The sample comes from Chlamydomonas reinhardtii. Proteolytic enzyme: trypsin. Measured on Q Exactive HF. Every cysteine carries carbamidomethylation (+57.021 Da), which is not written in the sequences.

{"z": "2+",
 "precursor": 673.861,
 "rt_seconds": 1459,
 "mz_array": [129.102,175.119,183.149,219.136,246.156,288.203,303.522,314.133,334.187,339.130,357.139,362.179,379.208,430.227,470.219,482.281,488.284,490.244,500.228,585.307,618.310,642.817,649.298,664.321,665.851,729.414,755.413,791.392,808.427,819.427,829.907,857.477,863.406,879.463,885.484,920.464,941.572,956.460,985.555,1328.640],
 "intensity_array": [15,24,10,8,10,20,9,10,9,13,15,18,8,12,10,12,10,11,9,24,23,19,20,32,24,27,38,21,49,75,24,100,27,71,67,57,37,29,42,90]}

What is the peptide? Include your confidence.
[Gln->pyro-Glu]-QLHQQQLLEAR (99%)

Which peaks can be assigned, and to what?
175.12 is y1 | 246.16 is y2 | 334.19 is a3 | 362.18 is b3 | 379.21 is int(LHQ) | 430.23 is b7++ | 488.28 is y4 | 490.24 is b4 | 618.31 is b5 | 729.41 is y6 | 857.48 is y7 | 985.56 is y8

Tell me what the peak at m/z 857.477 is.
Identity of m/z 857.477: y7 - the last 7 residues (QQLLEAR), charge 1+.

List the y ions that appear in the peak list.
y1, y2, y4, y6, y7 and y8.

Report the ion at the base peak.
That's y7 at m/z 857.477, in other words the last 7 residues (QQLLEAR), charge 1+.

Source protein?
TFIIS N-terminal domain-containing protein (CHLRE_10g441000v5, A0A2K3DAI6), residues 414 to 424.